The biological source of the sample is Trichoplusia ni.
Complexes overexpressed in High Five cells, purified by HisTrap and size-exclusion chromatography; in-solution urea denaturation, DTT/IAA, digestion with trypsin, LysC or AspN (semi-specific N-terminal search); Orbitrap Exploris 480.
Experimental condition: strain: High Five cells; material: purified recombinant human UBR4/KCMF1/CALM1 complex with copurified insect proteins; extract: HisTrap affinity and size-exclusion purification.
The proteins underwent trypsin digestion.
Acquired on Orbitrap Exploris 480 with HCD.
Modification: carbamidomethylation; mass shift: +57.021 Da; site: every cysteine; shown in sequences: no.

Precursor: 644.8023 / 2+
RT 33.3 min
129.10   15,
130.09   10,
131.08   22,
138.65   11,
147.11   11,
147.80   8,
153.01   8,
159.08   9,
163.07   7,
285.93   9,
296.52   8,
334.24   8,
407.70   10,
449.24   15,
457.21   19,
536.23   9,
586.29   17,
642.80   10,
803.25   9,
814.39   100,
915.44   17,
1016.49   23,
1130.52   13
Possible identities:
1. SANTTPMHSTNK (prob. 0.99)
PTMs: none
Error: +1.8 ppm
Explained intensity: 73%
Bond coverage: 7 of 11
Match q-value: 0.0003
From protein: Golgi-specific brefeldin A-resistance guanine nucleotide exchange factor 1 (LOC113503891, A0A7E5WNB1)
Species: Trichoplusia ni
Neutral mass: 1287.590 Da
Order not fixed by the main ion series: S1-A2, P6-M7, S9-N11
Assigned peaks: 129.10 y1-H2O+; 130.09 y1-NH3+; 131.08 a2+; 147.11 y1+; 159.08 b2+; 407.70 y7++; 449.24 y4+; 457.21 b5-H2O+; 586.29 y5+; 814.39 y7+; 915.44 y8+; 1016.49 y9+